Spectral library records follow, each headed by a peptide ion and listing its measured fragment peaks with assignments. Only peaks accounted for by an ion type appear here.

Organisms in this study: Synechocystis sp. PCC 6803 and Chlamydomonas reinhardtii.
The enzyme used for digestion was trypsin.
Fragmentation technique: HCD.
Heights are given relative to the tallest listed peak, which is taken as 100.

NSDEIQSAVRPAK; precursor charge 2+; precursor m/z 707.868
mz:856.497, intensity:100.0, id:y8
mz:728.440, intensity:68.5, id:y7
mz:969.581, intensity:47.4, id:y9
mz:446.151, intensity:47.1, id:b4
mz:202.082, intensity:31.9, id:b2
mz:1213.651, intensity:21.3, id:y11
mz:641.407, intensity:20.1, id:y6
mz:1098.625, intensity:17.9, id:y10
mz:839.473, intensity:17.8, id:y8-NH3
mz:471.303, intensity:15.6, id:y4
mz:317.108, intensity:14.9, id:b3
mz:699.356, intensity:14.3, id:precursor-NH3++
mz:245.076, intensity:13.3, id:int. DE
mz:570.370, intensity:12.9, id:y5
mz:332.107, intensity:11.5, id:int. SDE
mz:174.087, intensity:11.2, id:a2
mz:315.202, intensity:11.0, id:y3
mz:838.486, intensity:10.9, id:y8-H2O
mz:429.125, intensity:9.2, id:b4-NH3
mz:1100.524, intensity:8.8, id:b10
mz:607.331, intensity:8.6, id:y11++
mz:428.140, intensity:8.4, id:b4-H2O
mz:299.098, intensity:8.4, id:b3-H2O
mz:540.810, intensity:7.2, id:y10-H2O++
mz:147.112, intensity:6.9, id:y1
mz:418.157, intensity:6.5, id:a4
mz:559.234, intensity:6.4, id:b5
mz:650.848, intensity:5.5, id:y12++
mz:300.082, intensity:5.5, id:b3-NH3
mz:129.102, intensity:3.7, id:y1-H2O
mz:314.097, intensity:3.6, id:int. SDE-H2O
mz:203.066, intensity:3.6, id:int. SD
mz:184.072, intensity:3.4, id:b2-H2O
mz:541.227, intensity:3.3, id:b5-H2O
Est. probability: 99%

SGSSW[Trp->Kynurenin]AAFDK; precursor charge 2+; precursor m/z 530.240
mz:145.061, intensity:100.0, id:b2
mz:480.244, intensity:91.8, id:y4
mz:551.281, intensity:91.2, id:y5
mz:828.382, intensity:70.8, id:y7
mz:409.207, intensity:63.7, id:y3
mz:915.417, intensity:62.5, id:y8
mz:741.350, intensity:60.0, id:y6
mz:262.139, intensity:59.4, id:y2
mz:129.102, intensity:51.7, id:y1-H2O
Est. probability: 90%

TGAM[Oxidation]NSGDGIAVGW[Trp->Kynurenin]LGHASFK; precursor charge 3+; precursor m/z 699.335
mz:1006.508, intensity:100.0, id:y9
mz:759.411, intensity:51.0, id:y7
mz:646.329, intensity:48.6, id:y6
mz:1176.615, intensity:40.7, id:y11
mz:807.294, intensity:33.8, id:b9
mz:159.076, intensity:22.6, id:b2
mz:1105.578, intensity:22.4, id:y10
mz:589.313, intensity:19.8, id:y5
mz:230.113, intensity:18.6, id:b3
mz:452.250, intensity:16.2, id:y4
mz:789.285, intensity:14.9, id:b9-H2O
mz:949.483, intensity:13.0, id:y8
mz:920.373, intensity:12.9, id:b10
mz:790.269, intensity:12.9, id:b9-NH3
mz:377.149, intensity:11.1, id:b4
mz:759.892, intensity:8.9, id:y15++
mz:381.213, intensity:8.8, id:y3
mz:129.102, intensity:8.2, id:y1-H2O
mz:266.124, intensity:8.0, id:int. GHA
mz:242.149, intensity:7.4, id:int. GIA
Est. probability: 90%

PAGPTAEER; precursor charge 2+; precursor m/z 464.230
mz:759.362, intensity:100.0, id:y7
mz:830.396, intensity:76.1, id:y8
mz:141.102, intensity:57.2, id:a2
mz:702.341, intensity:29.3, id:y6
mz:169.097, intensity:24.4, id:b2
mz:226.119, intensity:14.3, id:b3
mz:304.161, intensity:14.0, id:y2
mz:175.119, intensity:13.9, id:y1
mz:351.673, intensity:13.2, id:y6++
mz:605.287, intensity:11.4, id:y5
mz:504.241, intensity:11.2, id:y4
Est. probability: 99%

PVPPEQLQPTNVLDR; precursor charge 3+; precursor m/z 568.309
mz:814.440, intensity:100.0, id:y7
mz:648.334, intensity:32.3, id:b6
mz:169.133, intensity:29.4, id:a2
mz:452.214, intensity:23.1, id:int. PPEQ
mz:693.356, intensity:21.9, id:int. PPEQLQ
mz:324.155, intensity:21.6, id:int. PPE
mz:565.297, intensity:20.5, id:int. PPEQL
mz:197.128, intensity:18.5, id:b2
mz:407.724, intensity:17.9, id:y7++
mz:175.119, intensity:16.8, id:y1
mz:616.340, intensity:15.4, id:y5
mz:761.415, intensity:14.5, id:b7
mz:717.387, intensity:13.0, id:y6
mz:403.229, intensity:10.6, id:y3
mz:520.278, intensity:10.3, id:b5
mz:242.149, intensity:9.3, id:int. QL
mz:796.425, intensity:9.1, id:y7-H2O
mz:942.498, intensity:7.5, id:y8
mz:1055.577, intensity:5.6, id:y9
Est. probability: 99%